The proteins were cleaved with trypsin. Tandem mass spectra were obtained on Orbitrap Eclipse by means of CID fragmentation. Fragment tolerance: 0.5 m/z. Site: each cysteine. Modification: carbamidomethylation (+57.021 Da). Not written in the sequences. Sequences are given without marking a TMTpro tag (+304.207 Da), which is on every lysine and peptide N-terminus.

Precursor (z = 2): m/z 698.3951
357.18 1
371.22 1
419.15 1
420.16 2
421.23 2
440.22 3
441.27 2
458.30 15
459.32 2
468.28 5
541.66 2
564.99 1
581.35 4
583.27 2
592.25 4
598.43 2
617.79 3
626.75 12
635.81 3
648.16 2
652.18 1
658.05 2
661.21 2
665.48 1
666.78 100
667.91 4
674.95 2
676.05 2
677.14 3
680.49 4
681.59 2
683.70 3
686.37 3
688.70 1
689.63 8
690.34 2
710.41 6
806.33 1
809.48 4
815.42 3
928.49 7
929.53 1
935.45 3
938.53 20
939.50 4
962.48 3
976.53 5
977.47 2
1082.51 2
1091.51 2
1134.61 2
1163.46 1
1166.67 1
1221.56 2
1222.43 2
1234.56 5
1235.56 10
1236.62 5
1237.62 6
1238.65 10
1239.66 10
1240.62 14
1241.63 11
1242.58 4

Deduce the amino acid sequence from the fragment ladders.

Precursor record: m/z 698.3951 | charge 2+ | neutral mass 1394.776 Da.

y series, C-terminal end first, starting from the mass of water plus a proton (19.018):
y 458.30: +439.28 = a gap (residues unknown)
y 686.37: +228.07 = maybe D + L/I, or E + V, or M + P, or N + N; order not shown
y 815.42: +129.05 = E
y 928.49: +113.07 = L/I
The gap from the last y ion to the whole peptide (MH+) is 467.29, which corresponds to Y with the terminal +304.21

The b series is read from the N-terminus and starts from a proton (1.007):
b1 468.28: +467.27 = Y with the terminal +304.21
b2 581.35: +113.07 = L/I
b3 710.41: +129.06 = E
b4 809.48: +99.07 = V
b5 938.53: +129.05 = E
b7 1134.61: +196.08 = maybe P + V; order not shown
b8 1221.56: +86.95 = S
Gap between the last b ion and the whole peptide (MH+, less water): 156.21 = R

These steps get as far as YLEVE<196.08>SR, leaving the gaps open. Mass does not tell L from I, so L stands for either.

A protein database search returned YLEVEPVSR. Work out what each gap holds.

PV weighs 196.121, for the gap of 196.08.
Its calculated mass is 1394.773 Da, and the precursor gives 1394.776.

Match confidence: secure, 99%
Marked peaks: {"y4": 458.30, "y4 iso1": 459.32, "b1": 468.28, "b2": 581.35, "y6": 686.37, "b3": 710.41, "b4": 809.48, "y7": 815.42, "y8": 928.49, "y8 iso1": 929.53, "b5": 938.53, "b5 iso1": 939.50, "b7": 1134.61, "b8": 1221.56, "b8 iso1": 1222.43}